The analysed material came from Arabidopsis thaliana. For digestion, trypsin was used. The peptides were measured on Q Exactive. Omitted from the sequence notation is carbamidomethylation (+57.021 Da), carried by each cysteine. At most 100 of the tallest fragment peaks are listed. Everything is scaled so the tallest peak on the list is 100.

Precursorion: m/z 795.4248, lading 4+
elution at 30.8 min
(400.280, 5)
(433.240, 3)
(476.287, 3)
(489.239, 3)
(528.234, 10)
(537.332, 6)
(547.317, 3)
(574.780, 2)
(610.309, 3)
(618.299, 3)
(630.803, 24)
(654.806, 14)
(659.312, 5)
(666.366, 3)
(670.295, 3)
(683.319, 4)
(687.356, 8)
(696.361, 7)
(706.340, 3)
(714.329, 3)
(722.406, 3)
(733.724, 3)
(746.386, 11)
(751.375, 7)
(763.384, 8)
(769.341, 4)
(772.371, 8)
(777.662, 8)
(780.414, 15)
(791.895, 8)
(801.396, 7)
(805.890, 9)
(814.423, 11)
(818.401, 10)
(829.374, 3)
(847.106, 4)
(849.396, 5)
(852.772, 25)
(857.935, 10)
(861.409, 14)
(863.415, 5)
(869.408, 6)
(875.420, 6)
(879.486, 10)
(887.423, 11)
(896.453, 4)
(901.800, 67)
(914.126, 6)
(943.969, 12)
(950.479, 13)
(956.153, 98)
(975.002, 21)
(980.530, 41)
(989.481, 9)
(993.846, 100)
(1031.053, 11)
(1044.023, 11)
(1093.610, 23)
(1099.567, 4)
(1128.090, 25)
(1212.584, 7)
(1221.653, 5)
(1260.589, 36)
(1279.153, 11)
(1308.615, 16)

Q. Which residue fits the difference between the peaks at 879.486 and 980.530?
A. It works out to 101.044, which fits threonine (T) (residue mass 101.048).

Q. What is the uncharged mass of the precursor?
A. Neutral mass = 4 × (m/z − 1.00728) = 3177.670 Da.

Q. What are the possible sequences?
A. AKLYFDSVGHYSRPDVLHLTVNEHPRK, probability 0.90

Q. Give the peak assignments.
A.
- y4, 537.332
- y5, 666.366
- y6, 780.414
- y7, 879.486
- y8, 980.530
- y9, 1093.610
- y9(2+), 547.317
- y17(2+), 1031.053
- y18(2+), 1099.567
- y19(2+), 1128.090
- y21(3+), 814.423
- y22(3+), 852.772
- y23(3+), 901.800
- y24(3+), 956.153
- y25(3+), 993.846
- y26(4+), 777.662
- b4, 476.287
- b17(2+), 975.002
- b19(3+), 733.724
- y6-NH3, 763.384